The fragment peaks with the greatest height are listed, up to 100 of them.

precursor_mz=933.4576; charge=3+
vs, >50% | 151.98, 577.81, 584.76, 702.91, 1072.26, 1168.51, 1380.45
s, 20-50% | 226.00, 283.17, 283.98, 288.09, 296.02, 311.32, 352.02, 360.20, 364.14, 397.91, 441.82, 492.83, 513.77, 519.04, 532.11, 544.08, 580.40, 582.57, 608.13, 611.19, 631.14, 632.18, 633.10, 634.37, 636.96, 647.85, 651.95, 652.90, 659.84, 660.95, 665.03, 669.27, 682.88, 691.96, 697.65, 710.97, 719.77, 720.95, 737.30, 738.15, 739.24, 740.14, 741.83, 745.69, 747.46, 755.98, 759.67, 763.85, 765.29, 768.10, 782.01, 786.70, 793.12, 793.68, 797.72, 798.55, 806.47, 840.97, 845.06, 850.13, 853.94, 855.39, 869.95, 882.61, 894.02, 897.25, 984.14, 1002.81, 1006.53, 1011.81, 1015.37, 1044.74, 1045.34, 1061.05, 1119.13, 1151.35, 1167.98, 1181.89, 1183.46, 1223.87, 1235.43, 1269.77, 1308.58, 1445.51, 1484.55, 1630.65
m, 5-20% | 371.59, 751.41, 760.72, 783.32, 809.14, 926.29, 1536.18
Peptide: GFM[+15.9949]LNNQLTDFSFVPSENGKPVANR
Probability: 90%
Alternatives: none
Theoretical neutral mass: 2797.3494 Da
Precursor mass error: +0.6 ppm
Bond coverage: 10 of 24
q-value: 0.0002
Protein: Glutathione hydrolase proenzyme (ggt, Q0KCN2)
Residues: 471-495
Species: Cupriavidus necator
Order not fixed by the main ion series: G1-M3, Q7-T9, D10-F11, S12-F13, P15-S16, N18-V22, A23-R25
Fragment annotation: 1168.51 -> y11; 702.91 -> y19(3+); 882.61 -> y16(2+); 855.39 -> y8; 352.02 -> b3; 1167.98 -> y21(2+); 492.83 -> y9(2+); 634.37 -> y12(2+); 1630.65 -> b14; 1044.74 -> y19-H2O(2+); 360.20 -> y3; 751.41 -> y14(2+)

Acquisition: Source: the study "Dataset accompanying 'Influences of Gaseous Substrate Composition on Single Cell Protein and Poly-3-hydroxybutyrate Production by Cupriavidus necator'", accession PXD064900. This one is from Cupriavidus necator H16. Enzyme: trypsin. Instrument = Orbitrap Fusion Lumos. Expect fragment mass errors of up to 0.5 m/z.